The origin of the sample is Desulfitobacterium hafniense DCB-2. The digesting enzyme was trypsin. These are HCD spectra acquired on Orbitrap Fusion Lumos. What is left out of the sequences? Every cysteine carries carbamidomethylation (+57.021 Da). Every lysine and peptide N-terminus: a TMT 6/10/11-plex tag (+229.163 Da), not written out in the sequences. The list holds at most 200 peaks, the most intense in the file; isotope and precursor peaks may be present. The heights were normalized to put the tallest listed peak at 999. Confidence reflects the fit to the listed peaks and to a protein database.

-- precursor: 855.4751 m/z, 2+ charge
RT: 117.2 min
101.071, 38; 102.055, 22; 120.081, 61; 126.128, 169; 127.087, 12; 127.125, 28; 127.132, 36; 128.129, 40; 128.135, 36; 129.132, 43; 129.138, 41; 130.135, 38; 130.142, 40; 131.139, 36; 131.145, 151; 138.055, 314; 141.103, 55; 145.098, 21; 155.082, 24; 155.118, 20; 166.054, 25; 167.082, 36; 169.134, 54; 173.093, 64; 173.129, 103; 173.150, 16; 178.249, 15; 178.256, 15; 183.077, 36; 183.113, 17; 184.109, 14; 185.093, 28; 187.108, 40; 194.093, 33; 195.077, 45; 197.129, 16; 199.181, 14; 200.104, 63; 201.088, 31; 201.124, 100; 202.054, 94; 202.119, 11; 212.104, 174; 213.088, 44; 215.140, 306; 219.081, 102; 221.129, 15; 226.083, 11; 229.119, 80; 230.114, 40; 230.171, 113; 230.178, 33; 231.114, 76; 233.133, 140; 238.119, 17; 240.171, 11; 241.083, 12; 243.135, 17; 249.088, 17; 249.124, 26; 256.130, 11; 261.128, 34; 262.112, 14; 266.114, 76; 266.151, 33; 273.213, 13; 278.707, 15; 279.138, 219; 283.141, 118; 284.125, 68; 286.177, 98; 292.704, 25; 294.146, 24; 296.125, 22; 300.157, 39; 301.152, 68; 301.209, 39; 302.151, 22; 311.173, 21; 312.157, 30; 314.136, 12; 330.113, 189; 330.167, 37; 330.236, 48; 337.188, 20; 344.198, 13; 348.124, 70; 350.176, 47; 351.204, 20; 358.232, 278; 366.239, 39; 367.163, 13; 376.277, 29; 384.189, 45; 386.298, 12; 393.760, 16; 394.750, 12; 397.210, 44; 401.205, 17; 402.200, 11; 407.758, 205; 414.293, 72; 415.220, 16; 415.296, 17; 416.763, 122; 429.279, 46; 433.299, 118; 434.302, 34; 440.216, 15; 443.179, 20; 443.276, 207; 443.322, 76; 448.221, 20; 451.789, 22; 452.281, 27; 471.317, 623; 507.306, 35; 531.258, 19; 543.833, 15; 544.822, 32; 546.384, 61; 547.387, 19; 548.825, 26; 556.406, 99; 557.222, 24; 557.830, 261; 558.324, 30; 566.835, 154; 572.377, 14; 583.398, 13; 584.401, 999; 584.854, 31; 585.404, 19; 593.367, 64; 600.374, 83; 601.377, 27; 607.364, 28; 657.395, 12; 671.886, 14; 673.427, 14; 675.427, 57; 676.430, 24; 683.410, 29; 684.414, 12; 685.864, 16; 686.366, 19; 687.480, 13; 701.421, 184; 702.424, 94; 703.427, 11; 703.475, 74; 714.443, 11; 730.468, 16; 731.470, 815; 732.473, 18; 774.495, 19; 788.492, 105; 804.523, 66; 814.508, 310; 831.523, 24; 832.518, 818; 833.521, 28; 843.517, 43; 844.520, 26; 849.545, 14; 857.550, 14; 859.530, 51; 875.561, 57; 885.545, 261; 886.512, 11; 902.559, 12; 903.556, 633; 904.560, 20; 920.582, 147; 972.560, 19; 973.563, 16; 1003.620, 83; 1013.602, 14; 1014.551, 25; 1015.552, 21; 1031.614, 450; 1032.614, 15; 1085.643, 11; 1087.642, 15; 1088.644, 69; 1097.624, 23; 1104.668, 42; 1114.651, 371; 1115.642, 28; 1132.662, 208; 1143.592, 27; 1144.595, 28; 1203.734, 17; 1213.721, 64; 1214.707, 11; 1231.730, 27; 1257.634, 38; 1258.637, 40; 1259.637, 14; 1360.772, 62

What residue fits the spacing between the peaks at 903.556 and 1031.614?
The residue mass of glutamine (Q) is 128.059, which matches the gap of 128.058.

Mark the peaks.
101.071 (Q immonium), 102.055 (E immonium), 120.081 (F immonium), 126.128 (reporter ion), 127.125 (reporter ion), 127.132 (reporter ion), 128.129 (reporter ion), 128.135 (reporter ion), 129.132 (reporter ion), 129.138 (reporter ion), 130.135 (reporter ion), 130.142 (reporter ion), 131.139 (reporter ion), 131.145 (reporter ion), 145.098 (TA-CO internal), 155.082 (TA-H2O internal), 173.093 (TA internal), 173.129 (TV-CO internal), 183.077 (EA-H2O internal), 183.113 (TV-H2O internal), 200.104 (AQ internal), 201.088 (EA internal), 201.124 (TV internal), 202.119 (QT-CO internal), 212.104 (QT-H2O internal), 215.140 (y2-CH4SO), 219.081 (AM(+15.99) internal), 221.129 (FT-CO internal), 229.119 (VE internal), 230.114 (QT internal), 230.171 (cleaved tag), 231.114 (FT-H2O internal), 249.124 (FT internal), 261.128 (y2-H2O), 279.138 (y2), 283.141 (TAQ-H2O internal), 286.177 (y3-CH4SO), 300.157 (VEA internal), 301.152 (TAQ internal), 312.157 (TVE-H2O internal), 330.113 (EAM(+15.99)-H2O internal), 330.167 (TVE internal), 330.236 (a1), 348.124 (EAM(+15.99) internal), 350.176 (y3), 358.232 (b1), 401.205 (TVEA internal), 402.200 (TAQT internal), 415.220 (y4-CH4SO), 443.322 (a2), 448.221 (FTAQ internal), 471.317 (b2), 556.406 (a3), 584.401 (b3), 585.404 (b3 13C), 703.475 (a4), 714.443 (b4-NH3), 731.470 (b4), 732.473 (b4 13C), 804.523 (a5), 814.508 (b5-H2O), 832.518 (b5), 833.521 (b5 13C), 875.561 (a6), 885.545 (b6-H2O), 903.556 (b6), 904.560 (b6 13C), 1003.620 (a7), 1013.602 (b7-H2O), 1031.614 (b7), 1032.614 (b7 13C), 1104.668 (a8), 1114.651 (b8-H2O), 1132.662 (b8), 1203.734 (a9), 1213.721 (b9-H2O), 1214.707 (b9-NH3), 1231.730 (b9), 1360.772 (b10)

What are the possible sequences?
QLIFTAQTVEAM(+15.99)I (confident, 99%)